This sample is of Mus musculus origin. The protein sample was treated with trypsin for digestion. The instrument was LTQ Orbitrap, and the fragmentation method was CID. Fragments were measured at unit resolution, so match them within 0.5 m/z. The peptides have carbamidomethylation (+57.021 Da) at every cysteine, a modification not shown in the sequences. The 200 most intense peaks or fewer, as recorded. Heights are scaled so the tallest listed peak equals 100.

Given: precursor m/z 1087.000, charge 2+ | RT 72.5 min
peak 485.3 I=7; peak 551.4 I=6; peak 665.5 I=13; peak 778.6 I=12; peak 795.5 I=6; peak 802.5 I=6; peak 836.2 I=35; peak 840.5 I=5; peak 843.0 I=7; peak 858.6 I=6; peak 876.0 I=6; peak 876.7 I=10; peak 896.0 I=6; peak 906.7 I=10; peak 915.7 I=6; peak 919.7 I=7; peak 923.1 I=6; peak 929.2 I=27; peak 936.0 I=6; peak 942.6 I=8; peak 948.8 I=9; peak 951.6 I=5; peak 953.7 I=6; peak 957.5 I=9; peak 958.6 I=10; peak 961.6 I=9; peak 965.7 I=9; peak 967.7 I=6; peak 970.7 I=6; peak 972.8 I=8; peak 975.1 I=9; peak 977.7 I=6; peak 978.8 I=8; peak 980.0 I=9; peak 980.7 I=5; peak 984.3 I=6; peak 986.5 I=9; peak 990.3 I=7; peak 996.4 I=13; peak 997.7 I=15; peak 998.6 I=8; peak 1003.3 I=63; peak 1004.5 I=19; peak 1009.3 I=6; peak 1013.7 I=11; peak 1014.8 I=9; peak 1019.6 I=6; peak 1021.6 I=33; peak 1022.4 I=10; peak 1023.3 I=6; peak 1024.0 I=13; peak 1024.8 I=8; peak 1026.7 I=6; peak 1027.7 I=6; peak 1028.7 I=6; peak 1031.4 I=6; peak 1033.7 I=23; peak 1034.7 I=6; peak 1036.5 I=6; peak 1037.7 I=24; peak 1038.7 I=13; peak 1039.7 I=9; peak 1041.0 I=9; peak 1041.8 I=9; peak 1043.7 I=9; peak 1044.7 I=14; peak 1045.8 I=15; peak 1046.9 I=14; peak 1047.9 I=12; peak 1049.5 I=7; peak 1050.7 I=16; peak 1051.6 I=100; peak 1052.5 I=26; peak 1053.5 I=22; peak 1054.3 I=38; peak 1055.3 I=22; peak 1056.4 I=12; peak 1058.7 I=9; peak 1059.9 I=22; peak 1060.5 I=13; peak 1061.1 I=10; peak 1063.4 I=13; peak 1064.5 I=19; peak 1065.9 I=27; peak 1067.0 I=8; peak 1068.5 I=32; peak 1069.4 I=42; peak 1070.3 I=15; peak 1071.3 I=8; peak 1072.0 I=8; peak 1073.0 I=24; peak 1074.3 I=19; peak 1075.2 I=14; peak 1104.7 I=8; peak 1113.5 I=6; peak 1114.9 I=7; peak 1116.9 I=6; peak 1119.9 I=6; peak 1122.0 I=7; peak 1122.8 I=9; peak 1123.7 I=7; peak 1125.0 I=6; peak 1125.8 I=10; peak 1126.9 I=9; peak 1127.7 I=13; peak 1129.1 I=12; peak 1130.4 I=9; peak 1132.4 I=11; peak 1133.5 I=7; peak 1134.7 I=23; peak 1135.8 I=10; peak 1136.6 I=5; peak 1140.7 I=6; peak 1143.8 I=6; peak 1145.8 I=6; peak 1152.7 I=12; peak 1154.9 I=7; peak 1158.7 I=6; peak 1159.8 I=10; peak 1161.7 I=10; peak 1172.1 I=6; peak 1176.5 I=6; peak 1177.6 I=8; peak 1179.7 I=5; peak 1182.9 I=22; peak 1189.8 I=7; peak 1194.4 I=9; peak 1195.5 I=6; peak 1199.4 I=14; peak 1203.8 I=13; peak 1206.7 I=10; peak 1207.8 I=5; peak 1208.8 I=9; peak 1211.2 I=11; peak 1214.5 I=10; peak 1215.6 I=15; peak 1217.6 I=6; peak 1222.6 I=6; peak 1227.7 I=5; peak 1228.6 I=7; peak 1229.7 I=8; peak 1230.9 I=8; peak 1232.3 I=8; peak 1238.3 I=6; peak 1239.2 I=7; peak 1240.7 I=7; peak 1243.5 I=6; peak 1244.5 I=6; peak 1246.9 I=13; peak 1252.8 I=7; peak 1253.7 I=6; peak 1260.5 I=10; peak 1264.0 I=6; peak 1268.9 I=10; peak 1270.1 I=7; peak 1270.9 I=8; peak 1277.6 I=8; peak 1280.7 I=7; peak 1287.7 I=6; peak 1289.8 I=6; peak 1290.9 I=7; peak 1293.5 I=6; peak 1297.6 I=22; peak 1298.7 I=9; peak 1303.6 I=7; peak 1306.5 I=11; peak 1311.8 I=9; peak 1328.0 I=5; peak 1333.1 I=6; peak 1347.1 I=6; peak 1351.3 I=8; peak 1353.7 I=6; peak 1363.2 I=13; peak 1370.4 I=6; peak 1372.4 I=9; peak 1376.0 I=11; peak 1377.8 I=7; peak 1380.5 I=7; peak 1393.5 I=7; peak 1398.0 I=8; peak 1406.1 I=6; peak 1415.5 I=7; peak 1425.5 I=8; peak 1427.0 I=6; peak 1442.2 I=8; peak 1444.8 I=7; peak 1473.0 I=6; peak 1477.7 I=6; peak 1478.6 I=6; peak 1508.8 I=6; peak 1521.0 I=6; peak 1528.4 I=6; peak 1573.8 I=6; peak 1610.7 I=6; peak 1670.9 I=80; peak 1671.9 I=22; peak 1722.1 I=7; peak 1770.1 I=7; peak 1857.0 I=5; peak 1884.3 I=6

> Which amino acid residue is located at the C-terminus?
R (arginine).

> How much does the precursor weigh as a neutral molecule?
The neutral mass is 2171.985 Da, from (m/z − 1.00728) × 2.

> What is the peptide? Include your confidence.
GATSWPEFYIDQLNSM(ox)AAR (99%)

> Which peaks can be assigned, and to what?
485.3,b5-H2O
551.4,y5
665.5,y6
778.6,y7 or y13-H2O++
836.2,y14++
858.6,b8-H2O
876.7,b8
906.7,y8
929.2,y15++
1021.6,y9
1058.7,y18++
1134.7,y10
1135.8,y10 13C
1152.7,b10
1280.7,y11-NH3
1297.6,y11
1298.7,y11 13C
1444.8,y12
1508.8,b13
1573.8,y13
1670.9,y14
1671.9,y14 13C

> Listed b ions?
b8, b10 and b13.

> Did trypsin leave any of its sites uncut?
No missed cleavages.

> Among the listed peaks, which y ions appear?
y5, y6, y8, y9, y10, y11, y12, y13, y14, y15 and y18.

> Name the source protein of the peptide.
Disheveled-associated activator of morphogenesis 1 (Daam1, Q8BPM0), residues 98 to 116.